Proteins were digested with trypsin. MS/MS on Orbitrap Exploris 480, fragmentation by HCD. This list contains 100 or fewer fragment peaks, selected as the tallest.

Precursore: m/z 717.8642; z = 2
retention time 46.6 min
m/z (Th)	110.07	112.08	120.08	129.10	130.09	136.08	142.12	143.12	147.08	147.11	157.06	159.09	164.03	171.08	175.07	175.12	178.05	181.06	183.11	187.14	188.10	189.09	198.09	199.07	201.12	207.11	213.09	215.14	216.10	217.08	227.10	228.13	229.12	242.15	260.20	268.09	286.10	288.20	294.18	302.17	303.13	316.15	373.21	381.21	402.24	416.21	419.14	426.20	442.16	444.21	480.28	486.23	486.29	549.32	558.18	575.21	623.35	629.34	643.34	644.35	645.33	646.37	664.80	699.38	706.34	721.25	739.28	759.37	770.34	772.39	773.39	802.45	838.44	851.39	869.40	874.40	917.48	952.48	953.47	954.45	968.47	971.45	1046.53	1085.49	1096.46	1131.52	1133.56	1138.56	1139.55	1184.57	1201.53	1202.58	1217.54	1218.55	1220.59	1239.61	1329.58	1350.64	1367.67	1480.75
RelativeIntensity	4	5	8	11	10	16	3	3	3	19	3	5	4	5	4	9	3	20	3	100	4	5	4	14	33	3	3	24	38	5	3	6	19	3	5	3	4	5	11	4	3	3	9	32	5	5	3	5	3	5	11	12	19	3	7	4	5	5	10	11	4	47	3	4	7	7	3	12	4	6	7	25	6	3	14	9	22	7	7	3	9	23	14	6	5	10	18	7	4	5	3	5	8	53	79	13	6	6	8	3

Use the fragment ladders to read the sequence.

Since the precursor at m/z 717.8642 has charge 2+, its neutral mass is 1433.714 Da.

The y ions, taken from the C-terminus, build up from water plus a proton (19.018):
y1 175.12: +156.10 = R
y2 288.20: +113.08 = L/I
y3 402.24: +114.04 = N
y4 549.32: +147.08 = F
y5 646.37: +97.05 = P
y 802.45: +156.08 = a gap that may be G + V (this step gives no order)
y 917.48: +115.03 = D
y 1046.53: +129.05 = E
y 1133.56: +87.03 = S
y 1220.59: +87.03 = S
MH+ - last y ion: 214.13 = a gap that may be L/I + T (this step gives no order)

From a start of one proton (1.007), the b ions read from the N-terminal end:
b2 215.14: +214.13 = a gap that may be L/I + T (this step gives no order)
b3 302.17: +87.03 = S

Sequence with mass gaps: (214.13 Da)SSED(156.08 Da)PFNLR. L = Leu or Ile.

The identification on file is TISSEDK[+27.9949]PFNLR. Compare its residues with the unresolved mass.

- TI: calculated 214.132, observed 214.13
- K[+27.9949]: calculated 156.090, observed 156.08
Peptide mass: 1433.715 Da (calculated).

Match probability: 90%
Assignments:
- 120.08: F immonium
- 175.12: y1+
- 187.14: a2+
- 215.14: b2+
- 288.20: y2+
- 302.17: b3+
- 402.24: y3+
- 419.14: internal SSED
- 549.32: y4+
- 629.34: y5-NH3+
- 646.37: y5+
- 802.45: y6+
- 917.48: y7+
- 1046.53: y8+
- 1133.56: y9+
- 1202.58: y10-H2O+
- 1220.59: y10+